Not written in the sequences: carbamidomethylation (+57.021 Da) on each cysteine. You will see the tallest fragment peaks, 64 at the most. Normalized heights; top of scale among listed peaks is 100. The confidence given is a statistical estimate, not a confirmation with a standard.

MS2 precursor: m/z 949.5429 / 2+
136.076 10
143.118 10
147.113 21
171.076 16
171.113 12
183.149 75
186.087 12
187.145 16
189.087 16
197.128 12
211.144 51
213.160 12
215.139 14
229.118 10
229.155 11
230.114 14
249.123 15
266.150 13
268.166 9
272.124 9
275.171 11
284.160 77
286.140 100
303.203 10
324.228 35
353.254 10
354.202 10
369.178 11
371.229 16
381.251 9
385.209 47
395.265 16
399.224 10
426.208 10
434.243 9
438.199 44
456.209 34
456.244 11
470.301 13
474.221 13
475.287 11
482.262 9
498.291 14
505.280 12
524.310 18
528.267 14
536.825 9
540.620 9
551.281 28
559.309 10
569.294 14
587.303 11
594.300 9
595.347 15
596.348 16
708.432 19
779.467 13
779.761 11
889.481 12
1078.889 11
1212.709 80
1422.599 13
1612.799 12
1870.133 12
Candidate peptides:
#1 STLGDLVPLIAEALAMGVK, 99%
Modified residues: none | Molecular formula: C85H148N20O26S | Precursor mass error: +6.2 ppm | Cleavages seen: 9 of 18 | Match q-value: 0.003 | Measured neutral mass: 1897.071 Da | Peptide ends: one end was not made by the enzyme
What each peak is: 286.14: internal LGD; 1212.71: y12; 284.16: b3-H2O; 385.21: internal GDLV; 324.23: internal PLI; 456.21: b5-H2O; 147.11: y1; 524.31: internal PLIAE; 171.08: b2-H2O; 189.09: b2; 395.27: internal PLIA; 595.35: internal PLIAEA; 569.29: b6-H2O; 474.22: b5; 889.48: y9; 505.28: y5; 229.16: y2-NH3; 587.30: b6; 559.31: a6; 303.20: y3; 399.22: internal LGDL; 434.24: y4; 272.12: internal AEA

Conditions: The peptides result from digestion with trypsin. Instrument: Q Exactive, HCD.